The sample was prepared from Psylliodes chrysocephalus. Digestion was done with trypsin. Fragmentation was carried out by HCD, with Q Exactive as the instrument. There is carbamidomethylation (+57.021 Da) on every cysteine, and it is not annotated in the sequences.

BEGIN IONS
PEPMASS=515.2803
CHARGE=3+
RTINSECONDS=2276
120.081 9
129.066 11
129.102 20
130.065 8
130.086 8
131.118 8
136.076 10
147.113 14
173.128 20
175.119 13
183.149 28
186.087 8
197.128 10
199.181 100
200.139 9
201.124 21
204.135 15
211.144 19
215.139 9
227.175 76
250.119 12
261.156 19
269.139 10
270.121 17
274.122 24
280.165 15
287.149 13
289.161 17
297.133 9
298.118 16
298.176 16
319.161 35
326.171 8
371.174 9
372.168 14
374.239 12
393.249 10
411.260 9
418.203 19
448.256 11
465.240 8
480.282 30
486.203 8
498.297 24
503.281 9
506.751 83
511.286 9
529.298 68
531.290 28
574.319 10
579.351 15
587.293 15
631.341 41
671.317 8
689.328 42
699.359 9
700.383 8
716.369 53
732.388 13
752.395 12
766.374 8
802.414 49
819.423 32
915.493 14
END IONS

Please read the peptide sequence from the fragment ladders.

The precursor ion at m/z 515.2803 carries charge 3+, so its neutral mass is 1542.819 Da.

In the y series, reading runs from the C-terminus and begins at water plus a proton (19.018):
y1 147.113: +128.095 = K
y2 261.156: +114.043 = N
y3 374.239: +113.083 = L/I
y4 503.281: +129.042 = E
y5 574.319: +71.038 = A
y6 631.341: +57.022 = G
y7 732.388: +101.047 = T
y8 819.423: +87.035 = S
MH+ - last y ion: 724.40 = a gap, left open

The b ladder begins at 1.007 (a proton) and is read from the N-terminus:
b2 211.144: +210.137 = perhaps L/I + P (order unknown)
b3 298.176: +87.032 = S
b4 411.260: +113.084 = L/I
b5 498.297: +87.037 = S

b 498.297 plus y 819.423 differs from the neutral mass plus two protons by 227.11 = perhaps L/I + N, or Q + V (order unknown)

From these steps alone: [gap 210.137]SLS[gap 227.11]STGAELNK. Mass does not tell L from I, so L stands for either.

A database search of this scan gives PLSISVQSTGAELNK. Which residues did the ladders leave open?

PL weighs 210.137, for the gap of 210.137.
VQ weighs 227.127, for the gap of 227.11.
Peptide mass: 1542.825 Da (calculated).

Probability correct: 0.99
What each peak is:
y1: 147.11
y2: 261.16
y3: 374.24
y4: 503.28
y5: 574.32
y6: 631.34
y7: 732.39
y8: 819.42
b2: 211.14
b3: 298.18
b4: 411.26
b5: 498.30
y1-18: 129.10
y1-17: 130.09
y9-18^2: 465.24
b3-18: 280.17
b4-18: 393.25
b5-18: 480.28
b6-18: 579.35
a2: 183.15